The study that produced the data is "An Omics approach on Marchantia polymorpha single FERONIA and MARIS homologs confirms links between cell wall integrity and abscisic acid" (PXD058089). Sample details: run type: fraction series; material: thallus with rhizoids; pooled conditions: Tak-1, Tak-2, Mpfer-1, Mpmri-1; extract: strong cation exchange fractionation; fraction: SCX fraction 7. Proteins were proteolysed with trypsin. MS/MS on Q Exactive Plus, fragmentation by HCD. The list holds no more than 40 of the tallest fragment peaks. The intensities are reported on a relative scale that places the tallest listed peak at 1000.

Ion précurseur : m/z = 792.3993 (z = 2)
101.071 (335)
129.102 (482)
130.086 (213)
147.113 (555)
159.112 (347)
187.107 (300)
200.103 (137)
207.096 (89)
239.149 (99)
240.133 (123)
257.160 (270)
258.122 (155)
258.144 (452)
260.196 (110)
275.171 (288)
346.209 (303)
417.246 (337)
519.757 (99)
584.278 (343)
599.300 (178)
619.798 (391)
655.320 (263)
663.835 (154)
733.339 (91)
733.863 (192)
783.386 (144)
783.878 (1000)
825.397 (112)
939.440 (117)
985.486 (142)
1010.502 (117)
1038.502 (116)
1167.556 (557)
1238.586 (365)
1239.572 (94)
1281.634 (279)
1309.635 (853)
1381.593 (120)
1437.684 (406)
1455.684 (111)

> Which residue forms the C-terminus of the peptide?
Lysine, i.e. K.

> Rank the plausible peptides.
AWQGRPENVEAAQK
Confidence: 99%

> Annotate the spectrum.
783.88 [precursor-NH3^2+] | 1309.64 [b12] | 1167.56 [b10] | 147.11 [y1] | 129.10 [y1-H2O] | 258.14 [y2-NH3] | 1437.68 [b13] | 619.80 [b11^2+] | 1238.59 [b11] | 584.28 [b10^2+] | 417.25 [y4] | 101.07 [imm Q] | 346.21 [y3] | 275.17 [y2] | 1281.63 [a12] | 257.16 [y2-H2O] | 655.32 [b12^2+] | 130.09 [y1-NH3] | 599.30 [b5] | 258.12 [b2] | 663.84 [y12^2+] | 783.39 [precursor-H2O^2+] | 985.49 [y9] | 200.10 [internal AQ] | 939.44 [b8] | 1038.50 [b9] | 825.40 [b7] | 519.76 [b9^2+]